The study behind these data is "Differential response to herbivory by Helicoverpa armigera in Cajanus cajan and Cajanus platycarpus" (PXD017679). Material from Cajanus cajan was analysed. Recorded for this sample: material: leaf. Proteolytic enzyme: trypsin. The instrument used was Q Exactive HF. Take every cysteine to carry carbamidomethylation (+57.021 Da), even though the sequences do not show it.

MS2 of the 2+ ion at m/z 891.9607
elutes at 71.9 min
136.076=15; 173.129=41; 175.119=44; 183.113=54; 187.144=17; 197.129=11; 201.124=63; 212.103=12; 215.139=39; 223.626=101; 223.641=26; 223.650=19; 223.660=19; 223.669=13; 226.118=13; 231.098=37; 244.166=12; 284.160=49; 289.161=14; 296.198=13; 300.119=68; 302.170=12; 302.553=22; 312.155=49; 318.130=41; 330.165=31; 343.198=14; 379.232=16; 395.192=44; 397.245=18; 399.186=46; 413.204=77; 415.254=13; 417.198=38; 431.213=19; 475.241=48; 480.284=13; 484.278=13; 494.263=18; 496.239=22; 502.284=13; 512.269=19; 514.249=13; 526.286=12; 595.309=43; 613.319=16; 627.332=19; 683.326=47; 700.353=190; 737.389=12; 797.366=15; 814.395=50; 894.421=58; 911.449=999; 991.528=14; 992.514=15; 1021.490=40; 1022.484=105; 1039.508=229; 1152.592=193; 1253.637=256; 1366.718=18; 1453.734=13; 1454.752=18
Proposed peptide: VTESLTLQPNPGAWNR, 99%
Modifications: none; Theoretical neutral mass: 1781.9060 Da; Matched intensity: 80%; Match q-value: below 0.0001; Protein: Carboxypeptidase (KK1_023331, A0A151T1Q2); Residues: 59-74; Organism: Cajanus cajan; Precursor neutral mass: 1781.907 Da
Peak identities:
175.119 y1
289.161 y2
475.241 y3
700.353 y6
814.395 y7
911.449 y8
1039.508 y9
1152.592 y10
1253.637 y11
1366.718 y12
201.124 b2
330.165 b3
417.198 b4
683.326 y6-NH3
797.366 y7-NH3
894.421 y8-NH3
1022.484 y9-NH3
183.113 b2-H2O
312.155 b3-H2O
399.186 b4-H2O
512.269 b5-H2O
613.319 b6-H2O
173.129 a2
302.170 a3
187.144 internal-LT-CO
197.129 internal-LT-H2O
212.103 internal-PN
215.139 internal-LT
226.118 internal-QP
231.098 internal-TE
300.119 internal-TES-H2O
318.130 internal-TES
343.198 internal-TLQ
415.254 internal-SLTL
431.213 internal-TESL